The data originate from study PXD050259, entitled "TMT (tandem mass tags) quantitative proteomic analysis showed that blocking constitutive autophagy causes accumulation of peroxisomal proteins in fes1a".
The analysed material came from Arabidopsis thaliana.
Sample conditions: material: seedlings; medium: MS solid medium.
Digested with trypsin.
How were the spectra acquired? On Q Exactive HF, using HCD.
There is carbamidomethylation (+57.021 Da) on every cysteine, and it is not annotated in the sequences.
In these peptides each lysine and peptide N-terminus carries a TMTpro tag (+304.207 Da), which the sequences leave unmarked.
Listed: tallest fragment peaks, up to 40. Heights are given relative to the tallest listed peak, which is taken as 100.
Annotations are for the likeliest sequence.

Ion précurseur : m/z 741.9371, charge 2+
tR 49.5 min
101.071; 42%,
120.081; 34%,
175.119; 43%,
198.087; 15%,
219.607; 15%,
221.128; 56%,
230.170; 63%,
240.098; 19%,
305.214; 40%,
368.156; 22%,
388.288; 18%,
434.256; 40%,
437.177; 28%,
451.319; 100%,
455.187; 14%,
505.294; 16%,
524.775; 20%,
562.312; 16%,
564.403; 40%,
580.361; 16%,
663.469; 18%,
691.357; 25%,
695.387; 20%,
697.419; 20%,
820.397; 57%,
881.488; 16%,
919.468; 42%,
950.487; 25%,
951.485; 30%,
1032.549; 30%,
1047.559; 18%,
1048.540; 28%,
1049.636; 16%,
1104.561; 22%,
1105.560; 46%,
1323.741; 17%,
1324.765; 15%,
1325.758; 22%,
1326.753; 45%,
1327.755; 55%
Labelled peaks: y1 at 451.319, y2 at 564.403, y3 at 663.469, b1 at 434.256, b3 at 562.312, b4 at 691.357, b5 at 820.397, b6 at 919.468, b7 at 1032.549, cleaved tag at 305.214
ID: EGAEEVLK, confident, 98%
Mods: only the fixed ones | Intensity explained: 33% | Backbone bonds with an ion: 6 of 7 | Neutral mass: 1481.860 Da | Residues whose order the peaks leave open: G2-A3